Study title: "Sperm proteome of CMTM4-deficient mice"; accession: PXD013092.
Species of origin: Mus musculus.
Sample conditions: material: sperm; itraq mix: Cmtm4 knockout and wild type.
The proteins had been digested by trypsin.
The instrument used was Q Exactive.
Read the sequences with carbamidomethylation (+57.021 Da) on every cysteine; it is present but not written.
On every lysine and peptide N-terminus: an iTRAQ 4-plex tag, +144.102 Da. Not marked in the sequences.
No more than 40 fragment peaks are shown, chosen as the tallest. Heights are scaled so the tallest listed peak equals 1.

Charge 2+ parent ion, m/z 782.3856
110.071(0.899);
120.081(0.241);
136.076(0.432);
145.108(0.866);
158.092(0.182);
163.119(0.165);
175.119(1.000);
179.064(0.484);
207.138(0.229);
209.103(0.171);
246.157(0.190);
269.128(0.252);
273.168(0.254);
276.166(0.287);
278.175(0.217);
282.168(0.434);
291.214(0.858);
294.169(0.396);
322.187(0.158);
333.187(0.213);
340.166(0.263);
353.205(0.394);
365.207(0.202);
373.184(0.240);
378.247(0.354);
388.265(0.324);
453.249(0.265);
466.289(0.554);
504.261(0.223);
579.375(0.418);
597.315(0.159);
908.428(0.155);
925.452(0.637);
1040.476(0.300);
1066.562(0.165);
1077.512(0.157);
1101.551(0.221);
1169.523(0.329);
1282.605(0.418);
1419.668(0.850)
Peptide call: HIEDQAEQFFR (prob. 0.99)
Mods: only the fixed ones
Share of listed intensity explained: 41%
Bonds covered: 7 of 10
Protein match: GPI-anchor transamidase (Pigk, Q9CXY9)
Position in protein: 29-39
Protein's organism: Mus musculus
Specificity: one end was not made by the enzyme
Marked peaks: 175.119 y1 | 110.071 immonium H | 145.108 intact tag | 925.452 y7 | 282.168 b1 | 1282.605 y10 | 1169.523 y9 | 1040.476 y8 | 120.081 immonium F | 158.092 y1-NH3 | 597.315 y4 | 322.187 y2 | 1077.512 b8-H2O | 908.428 y7-NH3